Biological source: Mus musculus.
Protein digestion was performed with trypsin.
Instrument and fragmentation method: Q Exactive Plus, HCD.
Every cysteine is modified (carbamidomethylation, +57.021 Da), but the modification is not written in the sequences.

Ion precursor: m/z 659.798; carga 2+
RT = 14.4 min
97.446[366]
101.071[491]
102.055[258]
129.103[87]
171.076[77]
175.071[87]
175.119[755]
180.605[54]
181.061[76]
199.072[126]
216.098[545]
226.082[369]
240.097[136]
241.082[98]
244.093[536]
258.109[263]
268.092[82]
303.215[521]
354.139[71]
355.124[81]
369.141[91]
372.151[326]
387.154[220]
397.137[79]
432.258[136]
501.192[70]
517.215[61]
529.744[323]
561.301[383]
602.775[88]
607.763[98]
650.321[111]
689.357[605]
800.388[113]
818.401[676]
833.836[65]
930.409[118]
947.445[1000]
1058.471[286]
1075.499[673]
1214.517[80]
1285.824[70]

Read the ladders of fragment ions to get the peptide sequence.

Precursor m/z = 659.798, charge = 2+, neutral mass = 1317.581 Da.

For the y series, read from the C-terminus and start from water plus a proton (19.018):
y1 175.119: +156.101 = R
y2 303.215: +128.096 = K
y3 432.258: +129.043 = E
y4 561.301: +129.043 = E
y5 689.357: +128.056 = Q
y6 818.401: +129.044 = E
y7 947.445: +129.044 = E
y8 1075.499: +128.054 = Q
How far from the last y ion to MH+? 243.09 = a gap, perhaps D + Q, or E + N, or G + W

The b-ion series, read from the N-terminus, with a start of 1.007 (one proton):
b2 244.093: +243.086 = a gap, perhaps D + Q, or E + N, or G + W
b3 372.151: +128.058 = Q
b4 501.192: +129.041 = E

So far the sequence reads [gap 243.086]QEEQEEKR, with masses in place of the unread parts.

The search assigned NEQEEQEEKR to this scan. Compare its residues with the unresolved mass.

243.086 = NE (calculated 243.086)
The peptide's calculated mass is 1317.580 Da.

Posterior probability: 99%
Labelled peaks: 101.071 (imm(Q)), 102.055 (imm(E)), 175.119 (y1), 216.098 (a2), 226.082 (b2-H2O), 240.097 (internal EQ-H2O), 244.093 (b2), 258.109 (internal EQ), 303.215 (y2), 354.139 (b3-H2O), 355.124 (b3-NH3), 369.141 (internal EQE-H2O), 372.151 (b3), 387.154 (internal EQE), 432.258 (y3), 501.192 (b4), 529.744 (y8-NH3^2), 561.301 (y4), 602.775 (y9^2), 689.357 (y5), 800.388 (y6-H2O), 818.401 (y6), 930.409 (y7-NH3), 947.445 (y7), 1058.471 (y8-NH3), 1075.499 (y8)